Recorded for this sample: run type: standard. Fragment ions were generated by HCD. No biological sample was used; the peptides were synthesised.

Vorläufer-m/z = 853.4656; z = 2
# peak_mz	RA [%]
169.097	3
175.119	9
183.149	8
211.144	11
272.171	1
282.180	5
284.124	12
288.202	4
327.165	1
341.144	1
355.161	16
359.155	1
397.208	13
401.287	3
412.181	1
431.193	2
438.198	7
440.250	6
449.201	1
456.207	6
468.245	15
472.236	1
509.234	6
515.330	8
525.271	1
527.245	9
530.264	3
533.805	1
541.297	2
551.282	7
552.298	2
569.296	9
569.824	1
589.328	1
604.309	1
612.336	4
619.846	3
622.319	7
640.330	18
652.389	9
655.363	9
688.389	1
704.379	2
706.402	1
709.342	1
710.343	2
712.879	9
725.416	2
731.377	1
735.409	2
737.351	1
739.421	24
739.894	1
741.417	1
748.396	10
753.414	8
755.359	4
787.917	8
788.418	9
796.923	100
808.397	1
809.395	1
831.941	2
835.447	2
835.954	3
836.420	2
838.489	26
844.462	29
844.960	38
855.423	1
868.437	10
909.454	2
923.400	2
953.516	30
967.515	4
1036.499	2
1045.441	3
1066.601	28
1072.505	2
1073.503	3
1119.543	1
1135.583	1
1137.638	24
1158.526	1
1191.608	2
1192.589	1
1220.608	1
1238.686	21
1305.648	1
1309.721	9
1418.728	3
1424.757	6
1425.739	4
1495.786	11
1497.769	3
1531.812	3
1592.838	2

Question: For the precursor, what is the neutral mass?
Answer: In daltons, 1704.917, from (m/z − 1.00728) × 2.

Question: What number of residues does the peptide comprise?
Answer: 16 residues.

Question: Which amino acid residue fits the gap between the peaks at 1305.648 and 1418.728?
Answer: Here the gap is 113.080, a match for leucine or isoleucine (L/I) with its residue mass of 113.084.

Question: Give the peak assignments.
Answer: 175.119 (y1), 288.202 (y2), 401.287 (y3), 515.330 (y4), 652.389 (y5), 739.421 (y6), 838.489 (y7), 953.516 (y8), 1066.601 (y9), 533.805 (y9++), 1137.638 (y10), 1238.686 (y11), 619.846 (y11++), 1309.721 (y12), 655.363 (y12++), 1424.757 (y13), 712.879 (y13++), 1495.786 (y14), 748.396 (y14++), 1592.838 (y15), 796.923 (y15++), 211.144 (b2), 282.180 (b3), 397.208 (b4), 468.245 (b5), 569.296 (b6), 640.330 (b7), 753.414 (b8), 868.437 (b9), 967.515 (b10), 1191.608 (b12), 1305.648 (b13), 1418.728 (b14), 1531.812 (b15), 787.917 (y15-H2O++), 551.282 (b6-H2O), 622.319 (b7-H2O), 735.409 (b8-H2O), 183.149 (a2), 440.250 (a5), 541.297 (a6), 612.336 (a7), 725.416 (a8), 844.462 (parent-H2O++), 844.960 (parent-NH3++), 169.097 (internal PA), 284.124 (internal PAD), 355.161 (internal PADA), 359.155 (internal ADAT), 456.207 (internal PADAT), 527.245 (internal PADATA), 788.418 (y15-H2O++ isotope)

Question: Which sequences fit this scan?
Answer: IPADATALDVSHNLLR
Estimated probability: 0.99

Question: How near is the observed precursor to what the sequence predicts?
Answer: We calculate m/z 853.4652, so the error is +0.4 ppm.

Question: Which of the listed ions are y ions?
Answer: y1, y2, y3, y4, y5, y6, y7, y8, y9, y10, y11, y12, y13, y14 and y15.